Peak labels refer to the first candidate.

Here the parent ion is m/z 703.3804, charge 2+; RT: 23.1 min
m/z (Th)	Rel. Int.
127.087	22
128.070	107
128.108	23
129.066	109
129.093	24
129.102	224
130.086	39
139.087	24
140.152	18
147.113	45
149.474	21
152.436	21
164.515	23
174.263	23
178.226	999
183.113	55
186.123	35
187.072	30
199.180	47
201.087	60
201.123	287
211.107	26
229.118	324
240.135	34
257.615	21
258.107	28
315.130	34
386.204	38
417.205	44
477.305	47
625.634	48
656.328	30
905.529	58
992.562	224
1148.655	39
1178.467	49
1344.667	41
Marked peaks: 129.066 b2+ | 129.102 y1-H2O+ | 130.086 y1-NH3+ | 147.113 y1+ | 258.107 b3+ | 315.130 b4+ | 477.305 y4+ | 905.529 y8+ | 992.562 y9+ | 1148.655 y11+
Match: GAEGVSTVEVTTKK - 99%
Elemental formula: C59H104N16O23
Calculated mass: 1404.7460 Da
Cleavages seen: 7 of 13
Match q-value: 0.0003
Residues the ladder does not order: G1-A2, T7-V10, T11-K13

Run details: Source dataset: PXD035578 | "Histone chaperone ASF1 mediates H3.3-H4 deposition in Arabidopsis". Sample species: Arabidopsis thaliana. Sample details: strain: Col-0; method: IP-MS, 140 min gradient, Orbitrap. Protease: trypsin. Fragmentation used: HCD.